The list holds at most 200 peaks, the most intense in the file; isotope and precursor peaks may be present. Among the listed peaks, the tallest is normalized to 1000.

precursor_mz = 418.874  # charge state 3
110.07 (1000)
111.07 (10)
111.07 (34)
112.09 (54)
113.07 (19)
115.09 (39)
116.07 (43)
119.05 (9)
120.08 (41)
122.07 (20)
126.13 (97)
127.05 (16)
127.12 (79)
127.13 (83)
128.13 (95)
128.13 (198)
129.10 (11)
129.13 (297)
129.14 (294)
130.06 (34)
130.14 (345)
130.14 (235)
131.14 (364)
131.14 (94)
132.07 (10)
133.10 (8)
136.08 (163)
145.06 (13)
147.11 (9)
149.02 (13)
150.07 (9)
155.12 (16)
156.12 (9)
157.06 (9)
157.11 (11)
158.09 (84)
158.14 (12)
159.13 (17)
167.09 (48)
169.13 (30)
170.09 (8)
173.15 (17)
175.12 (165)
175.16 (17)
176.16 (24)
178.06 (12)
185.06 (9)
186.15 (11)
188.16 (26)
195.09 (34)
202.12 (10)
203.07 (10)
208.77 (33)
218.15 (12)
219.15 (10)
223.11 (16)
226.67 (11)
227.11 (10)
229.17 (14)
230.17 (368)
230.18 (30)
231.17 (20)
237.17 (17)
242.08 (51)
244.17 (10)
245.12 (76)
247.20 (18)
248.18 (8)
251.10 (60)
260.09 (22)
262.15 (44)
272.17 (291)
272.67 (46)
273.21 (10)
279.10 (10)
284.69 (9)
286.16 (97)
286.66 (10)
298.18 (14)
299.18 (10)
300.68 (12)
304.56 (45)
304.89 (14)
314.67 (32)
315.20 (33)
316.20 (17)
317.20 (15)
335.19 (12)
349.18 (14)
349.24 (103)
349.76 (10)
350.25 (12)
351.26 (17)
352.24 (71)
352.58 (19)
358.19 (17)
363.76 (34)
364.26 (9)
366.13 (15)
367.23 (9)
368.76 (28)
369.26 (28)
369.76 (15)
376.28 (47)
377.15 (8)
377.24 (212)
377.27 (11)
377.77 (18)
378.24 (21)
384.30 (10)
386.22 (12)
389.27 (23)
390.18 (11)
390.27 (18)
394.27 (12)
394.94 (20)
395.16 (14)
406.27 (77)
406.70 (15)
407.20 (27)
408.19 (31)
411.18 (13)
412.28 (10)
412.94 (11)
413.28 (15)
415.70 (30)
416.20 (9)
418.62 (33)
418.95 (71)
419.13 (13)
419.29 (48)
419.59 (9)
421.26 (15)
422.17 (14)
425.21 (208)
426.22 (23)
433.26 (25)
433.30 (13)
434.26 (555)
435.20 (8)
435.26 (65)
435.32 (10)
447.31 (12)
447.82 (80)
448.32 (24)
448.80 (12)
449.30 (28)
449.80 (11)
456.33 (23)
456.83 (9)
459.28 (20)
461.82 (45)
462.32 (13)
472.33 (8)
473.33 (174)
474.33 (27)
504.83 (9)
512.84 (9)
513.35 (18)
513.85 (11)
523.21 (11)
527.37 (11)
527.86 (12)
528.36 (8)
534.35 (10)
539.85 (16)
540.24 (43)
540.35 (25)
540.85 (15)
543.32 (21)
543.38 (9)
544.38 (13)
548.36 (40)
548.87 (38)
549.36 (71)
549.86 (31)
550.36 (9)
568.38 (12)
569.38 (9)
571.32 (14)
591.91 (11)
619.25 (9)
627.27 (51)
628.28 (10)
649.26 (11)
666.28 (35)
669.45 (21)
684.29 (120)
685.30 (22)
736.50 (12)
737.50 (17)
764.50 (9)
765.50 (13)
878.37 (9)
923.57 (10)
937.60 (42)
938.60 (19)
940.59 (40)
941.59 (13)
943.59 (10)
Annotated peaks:
- y1, 175.12
- y2, 262.15
- y3, 425.21
- y4, 540.24
- y5, 627.27
- y6, 684.29
- y7++, 411.18
- y8, 878.37
- b1, 377.24
- b2, 434.26
- b3, 571.32
- b3++, 286.16
- b4++, 314.67
- b5++, 358.19
- b6++, 415.70
- y1-H2O, 157.11
- y1-NH3, 158.09
- y2-NH3, 245.12
- y3-H2O, 407.20
- y3-NH3, 408.19
- y4-NH3, 523.21
- y6-H2O, 666.28
- b5-H2O++, 349.18
- b6-H2O++, 406.70
- a1, 349.24
- a2, 406.27
- a3, 543.32
- internal-GS-H2O, 127.05
- internal-GS, 145.06
- internal-GH-CO, 167.09
- internal-SD-H2O, 185.06
- internal-GH, 195.09
- internal-SD, 203.07
- internal-YS-CO, 223.11
- internal-GSD-H2O, 242.08
- internal-YS, 251.10
- internal-GSD, 260.09
- internal-DY, 279.10
- internal-SDY, 366.13
- immonium H, 110.07
- immonium R-NH3, 112.09
- immonium F, 120.08
- immonium Y, 136.08
- intact tag, 230.17
- tag reporter, 126.13
- tag reporter, 127.12
- tag reporter, 127.13
- tag reporter, 128.13
- tag reporter, 128.13
- tag reporter, 129.13
- tag reporter, 129.14
- tag reporter, 130.14
- tag reporter, 130.14
- tag reporter, 131.14
- tag reporter, 131.14
- immonium H isotope, 111.07
- intact tag isotope, 231.17
- b3++ isotope, 286.66
- a1 isotope, 350.25
- b1 isotope, 378.24
- b6++ isotope, 416.20
- y3 isotope, 426.22
- b2 isotope, 435.26
- y5 isotope, 628.28
- y6 isotope, 685.30
Call: [TMT6plex]-FGHGSDYSR
Assignment confidence: 99%
Modified residues: a TMT 6/10/11-plex tag on the N-terminus; Calculated monoisotopic mass: 1253.5992 Da; Matched intensity: 68%; Bond coverage: 8 of 8; Protein: SAFB-like transcription modulator (SLTM, Q9NWH9); Position in protein: 755-763; Species: Homo sapiens

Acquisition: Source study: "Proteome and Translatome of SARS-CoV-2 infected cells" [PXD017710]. Species of origin: Homo sapiens. Sample conditions: run type: fraction series; material: cells; fraction: 8. Protease used: trypsin. The instrument in this experiment was Q Exactive HF; ions were fragmented by HCD.